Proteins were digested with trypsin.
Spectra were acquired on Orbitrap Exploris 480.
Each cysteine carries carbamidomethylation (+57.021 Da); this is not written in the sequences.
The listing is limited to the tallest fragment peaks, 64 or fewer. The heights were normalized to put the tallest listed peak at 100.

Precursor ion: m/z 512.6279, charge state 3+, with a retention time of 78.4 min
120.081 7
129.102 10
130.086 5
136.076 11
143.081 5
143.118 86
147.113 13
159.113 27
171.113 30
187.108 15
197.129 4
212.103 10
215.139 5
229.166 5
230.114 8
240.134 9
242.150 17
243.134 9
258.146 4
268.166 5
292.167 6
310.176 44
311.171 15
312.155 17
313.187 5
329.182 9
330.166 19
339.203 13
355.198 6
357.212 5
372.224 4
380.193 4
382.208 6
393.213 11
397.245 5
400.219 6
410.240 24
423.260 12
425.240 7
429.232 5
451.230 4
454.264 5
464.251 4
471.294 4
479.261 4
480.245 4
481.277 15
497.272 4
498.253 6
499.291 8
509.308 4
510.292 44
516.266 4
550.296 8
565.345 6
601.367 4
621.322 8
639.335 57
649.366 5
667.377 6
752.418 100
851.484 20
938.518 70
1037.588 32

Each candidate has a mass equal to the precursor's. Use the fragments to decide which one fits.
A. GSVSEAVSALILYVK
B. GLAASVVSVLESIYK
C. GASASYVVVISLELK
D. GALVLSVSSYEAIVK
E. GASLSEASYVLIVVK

B = GLAASVVSVLESIYK. Count of matched b and y ions: 1 for A, 14 for B, 1 for C, 2 for D and 2 for E.

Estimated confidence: confident, 99%
Identified fragments: {"129.102": "y1-H2O", "130.086": "y1-NH3", "136.076": "imm Y", "143.081": "internal-AA", "143.118": "a2", "147.113": "y1", "159.113": "internal-SV-CO", "171.113": "b2", "187.108": "internal-SV", "212.103": "internal-AAS-H2O", "215.139": "internal-LE-CO", "230.114": "internal-AAS", "240.134": "internal-ASV-H2O", "242.150": "b3", "243.134": "internal-LE", "258.146": "internal-ASV", "292.167": "y2-H2O", "310.176": "y2", "312.155": "internal-LES-H2O", "313.187": "b4", "329.182": "internal-AASV", "330.166": "internal-LES", "357.212": "internal-ASVV", "372.224": "a5", "382.208": "b5-H2O", "400.219": "b5", "423.260": "y3", "429.232": "internal-SVLE", "471.294": "a6", "481.277": "b6-H2O", "499.291": "b6", "510.292": "y4", "621.322": "y5-H2O", "639.335": "y5", "667.377": "b8-H2O", "752.418": "y6", "851.484": "y7", "938.518": "y8", "1037.588": "y9"}